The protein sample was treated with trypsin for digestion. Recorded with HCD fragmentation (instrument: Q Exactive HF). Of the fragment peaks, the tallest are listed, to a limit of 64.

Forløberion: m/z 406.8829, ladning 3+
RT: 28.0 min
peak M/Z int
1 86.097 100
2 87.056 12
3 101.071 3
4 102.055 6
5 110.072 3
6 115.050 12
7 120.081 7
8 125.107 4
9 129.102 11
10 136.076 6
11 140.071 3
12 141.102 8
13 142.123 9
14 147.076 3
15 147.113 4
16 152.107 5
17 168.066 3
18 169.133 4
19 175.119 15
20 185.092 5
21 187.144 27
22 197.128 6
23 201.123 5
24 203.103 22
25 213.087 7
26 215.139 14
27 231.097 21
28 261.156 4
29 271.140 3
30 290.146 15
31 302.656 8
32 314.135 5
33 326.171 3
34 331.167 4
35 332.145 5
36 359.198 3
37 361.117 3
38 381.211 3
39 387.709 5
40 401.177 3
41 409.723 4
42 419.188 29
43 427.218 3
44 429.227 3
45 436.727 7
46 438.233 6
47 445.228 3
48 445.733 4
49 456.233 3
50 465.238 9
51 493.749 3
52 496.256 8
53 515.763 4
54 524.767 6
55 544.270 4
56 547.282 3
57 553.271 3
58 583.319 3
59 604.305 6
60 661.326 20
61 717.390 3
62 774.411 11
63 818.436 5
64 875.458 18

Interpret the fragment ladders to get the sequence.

The precursor at m/z 406.8829, charge 3+, has a neutral mass of 1217.627 Da.

y series, read from the C-terminus, starting from water plus a proton (19.018):
y1 175.119: +156.101 = R
y2 290.146: +115.027 = D
y3 419.188: +129.042 = E
y ion 661.326: +242.138 = a mass that would fit E + L/I, or K + N
y ion 774.411: +113.085 = L/I
y ion 875.458: +101.047 = T
Beyond the last y ion, up to the whole peptide (MH+): 343.18 = residues not identified by this step

b ladder, starting at 1.007 for a proton, read from the N-terminus:
b2 215.139: +214.132 = a mass that would fit L/I + T
b4 445.228: +230.089 = a mass that would fit E + T, or M + V

Across the two ladders, b 215.139 to the complement of y 875.458: 129.04 = E

What the steps support is [214.132]ETL[242.138]EDR; they leave the rest open. I and L are not distinguished.

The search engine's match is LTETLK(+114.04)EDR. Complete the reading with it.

The gap of 214.132 is LT, calculated 214.132.
The gap of 242.138 is K(+114.04), calculated 242.138.
The whole peptide comes to 1217.625 Da, against 1217.627 measured.

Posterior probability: 0.99
Annotation:
175.119: y1
290.146: y2
419.188: y3
661.326: y4
331.167: y4++
774.411: y5
387.709: y5++
875.458: y6
438.233: y6++
215.139: b2
445.228: b4
401.177: y3-H2O
429.227: y6-H2O++
493.749: y7-H2O++
544.270: y8-H2O++
197.128: b2-H2O
326.171: b3-H2O
427.218: b4-H2O
187.144: a2
203.103: internal TE-CO
213.087: internal TE-H2O
231.097: internal TE
314.135: internal TET-H2O
332.145: internal TET
86.097: immonium L/I
102.055: immonium E